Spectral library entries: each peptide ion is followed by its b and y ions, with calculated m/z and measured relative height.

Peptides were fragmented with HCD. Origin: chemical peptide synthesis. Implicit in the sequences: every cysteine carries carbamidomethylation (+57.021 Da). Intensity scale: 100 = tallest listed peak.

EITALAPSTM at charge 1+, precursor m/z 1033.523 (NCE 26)
150.058	1	y1
243.134	2	b2
251.106	5	y2
338.138	2	y3
344.182	4	b3
415.219	21	b4
435.191	100	y4
506.228	40	y5
528.303	27	b5
599.340	46	b6
619.312	4	y6
690.349	2	y7
696.393	2	b7
783.425	1	b8
791.397	2	y8
884.472	2	b9

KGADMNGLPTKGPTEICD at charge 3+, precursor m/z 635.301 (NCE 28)
134.045	19	y1
294.075	100	y2
309.139	4	b6++
337.650	11	b7++
372.188	5	b4
394.192	3	b8++
407.159	8	y3
503.228	5	b5
557.290	48	b11++
559.263	37	y10++
617.271	7	b6
674.293	61	b7
749.372	47	b15++
787.377	83	b8
791.324	5	y7
805.914	55	b16++
885.929	7	b17++
919.419	3	y8
985.477	10	b10
1117.519	32	y10

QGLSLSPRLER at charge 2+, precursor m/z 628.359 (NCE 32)
175.119	100	y1
186.087	30	b2
299.171	24	b3
304.162	6	y2
335.703	7	y5++
379.219	4	y6++
386.203	9	b4
417.246	11	y3
435.761	4	y7++
479.277	8	y8++
535.819	10	y9++
541.304	5	b10++
564.330	13	y10++
670.399	10	y5
757.432	11	y6
839.473	5	b8
870.516	4	y7
957.548	12	y8
1081.600	41	b10

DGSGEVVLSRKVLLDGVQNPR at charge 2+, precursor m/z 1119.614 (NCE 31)
175.119	3	y1
272.172	10	y2
386.215	4	y3
446.152	2	b5
514.273	2	y4
545.220	4	b6
644.289	3	b7
670.363	100	y6
785.390	3	y7
897.041	10	y16++
898.474	3	y8
984.031	3	b19++
1000.506	2	b10
1011.558	4	y9
1033.589	2	y19++
1062.100	70	y20++
1110.627	27	y10
1238.722	4	y11
1453.837	4	b14
1568.864	31	b15

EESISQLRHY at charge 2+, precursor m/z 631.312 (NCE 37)
182.081	3	y1
259.092	19	b2
319.140	21	y2
346.124	11	b3
358.696	1	y5++
402.212	7	y6++
458.754	2	y7++
459.209	1	b4
475.241	14	y3
502.270	4	y8++
540.775	1	b9++
566.791	1	y9++
588.325	20	y4
716.384	19	y5
787.383	3	b7
803.416	100	y6
916.500	16	y7
943.484	5	b8
1003.532	36	y8
1080.543	1	b9
1132.575	3	y9

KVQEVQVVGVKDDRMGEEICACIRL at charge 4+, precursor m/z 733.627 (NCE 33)
132.102	10	y1
228.171	12	b2
288.203	11	y2
292.674	2	b5++
356.229	4	b3
356.703	19	b6++
396.696	5	y6++
401.287	8	y3
406.237	6	b7++
453.238	2	y7++
455.771	2	b8++
485.272	7	b4
561.318	11	y4
584.340	27	b5
622.627	11	y15+++
674.657	10	y17+++
676.346	8	b18+++
707.680	17	y18+++
712.399	36	b6
714.040	3	b19+++
740.703	5	y19+++
754.363	24	y12++
783.389	4	y20+++
792.385	32	y6
811.467	29	b7
811.876	49	y13++
816.412	5	y21+++
859.426	13	y22+++
869.389	26	y14++
902.112	12	y23+++
905.470	8	y7
933.437	42	y15++
935.135	8	y24+++
967.557	7	b9
982.971	12	y16++
1011.482	100	y17++
1034.512	4	y8
1061.016	50	y18++
1110.550	16	y19++
1174.580	11	y20++
1224.114	6	y21++

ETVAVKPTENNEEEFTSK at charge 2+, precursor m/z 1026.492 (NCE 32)
147.113	5	y1
231.098	9	b2
234.145	14	y2
330.166	30	b3
335.193	14	y3
401.203	55	b4
482.261	26	y4
500.271	11	b5
592.301	1	b11++
611.304	8	y5
628.366	1	b6
656.823	2	b12++
712.812	9	y12++
721.344	1	b13++
725.419	2	b7
740.346	7	y6
776.860	25	y13++
785.865	1	b14++
826.394	2	y14++
861.913	4	y15++
869.389	3	y7
911.447	3	y16++
955.509	1	b9
961.971	2	y17++
983.432	4	y8
1069.552	2	b10
1097.475	7	y9
1183.595	1	b11
1226.517	4	y10
1312.638	2	b12
1327.565	7	y11
1424.618	100	y12
1441.681	2	b13
1552.713	28	y13
1570.723	4	b14
1651.781	7	y14
1717.792	1	b15
1722.818	4	y15
1818.839	1	b16
1821.886	1	y16

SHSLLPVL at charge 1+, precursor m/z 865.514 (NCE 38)
225.098	100	b2
231.170	3	y2
312.130	87	b3
328.223	9	y3
425.214	31	b4
441.307	2	y4
538.298	8	b5

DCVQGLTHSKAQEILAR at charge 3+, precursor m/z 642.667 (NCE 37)
175.119	50	y1
246.156	9	y2
276.065	100	b2
359.240	14	y3
375.133	11	b3
464.782	2	y8++
472.324	19	y4
508.298	6	y9++
560.213	2	b5
576.828	31	y10++
601.367	15	y5
627.352	19	y11++
683.894	9	y12++
712.404	43	y13++
729.425	20	y6
776.434	11	y14++
800.462	42	y7
825.968	18	y15++
928.557	28	y8
1015.589	53	y9
1152.648	15	y10
1253.696	6	y11

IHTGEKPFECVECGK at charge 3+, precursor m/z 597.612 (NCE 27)
147.113	2	y1
204.134	2	y2
251.150	36	b2
352.198	5	b3
364.165	5	y3
382.208	1	b7++
455.743	1	b8++
493.208	4	y4
520.264	2	b9++
538.262	1	b5
563.239	8	y9++
592.276	6	y5
600.279	1	b10++
627.286	6	y10++
649.814	1	b11++
666.357	1	b6
691.808	1	y11++
714.335	1	b12++
720.318	15	y12++
752.307	6	y6
770.842	100	y13++
794.350	1	b13++
822.861	1	b14++
839.372	5	y14++
881.349	5	y7
1028.418	2	y8
1039.521	1	b9
1125.470	17	y9
1253.565	1	y10

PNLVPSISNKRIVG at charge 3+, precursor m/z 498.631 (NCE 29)
175.108	1	y2
212.103	22	b2
288.192	1	y3
325.187	15	b3
343.719	1	y6++
387.235	6	y7++
424.255	9	b4
443.777	3	y8++
444.293	3	y4
487.293	4	y9++
521.308	1	b5
535.819	100	y10++
572.388	2	y5
585.354	23	y11++
608.340	5	b6
641.896	13	y12++
686.431	5	y6
698.917	18	y13++
773.463	14	y7
886.547	2	y8
973.579	3	y9
1070.632	21	y10
1169.700	1	y11

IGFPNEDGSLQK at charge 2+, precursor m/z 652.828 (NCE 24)
147.113	5	y1
171.113	5	b2
275.171	1	y2
318.181	13	b3
388.255	1	y3
415.234	1	b4
475.287	1	y4
494.241	100	y9++
532.309	5	y5
567.775	42	y10++
596.286	3	y11++
647.336	11	y6
658.320	2	b6
773.346	2	b7
776.378	4	y7
890.421	8	y8
987.474	62	y9
1134.543	3	y10
1158.543	2	b11
1191.564	7	y11

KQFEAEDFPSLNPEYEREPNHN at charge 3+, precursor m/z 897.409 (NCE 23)
133.061	19	y1
257.161	14	b2
270.120	18	y2
383.683	8	y6++
404.229	10	b3
481.215	24	y4
529.736	5	y8++
533.272	12	b4
546.753	5	b9++
590.269	6	b10++
604.309	8	b5
642.784	81	y10++
646.812	3	b11++
699.805	29	y11++
703.833	10	b12++
733.352	8	b6
752.359	3	b13++
756.347	11	y12++
766.359	6	y6
799.863	5	y13++
816.881	4	b14++
848.378	100	b7
848.390	100	y14++
895.402	7	y7
921.924	64	y15++
979.437	24	y16++
995.447	35	b8
1040.984	4	b17++
1043.959	18	y17++
1058.465	12	y8
1079.477	22	y18++
1105.505	19	b18++
1179.532	13	b10
1187.508	5	y9
1211.053	16	b20++
1217.533	38	y20++
1281.562	17	y21++
1284.560	25	y10
1292.616	8	b11
1406.659	8	b12

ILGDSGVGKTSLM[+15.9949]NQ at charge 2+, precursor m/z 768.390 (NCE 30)
147.076	35	y1
227.175	100	b2
261.119	59	y2
284.197	22	b3
399.224	29	b4
408.155	26	y3
486.256	11	b5
521.239	8	y4
543.277	11	b6
569.282	2	y11++
608.271	4	y5
638.334	3	b13++
642.346	20	b7
655.306	6	y13++
695.356	9	b14++
699.367	5	b8
709.319	9	y6
711.848	9	y14++
827.462	6	b9
837.413	10	y7
894.435	92	y8
928.510	10	b10
993.503	17	y9
1015.542	13	b11
1050.525	36	y10
1128.626	15	b12
1137.557	33	y11
1252.584	10	y12
1275.661	13	b13
1309.605	76	y13
1389.704	6	b14
1422.689	5	y14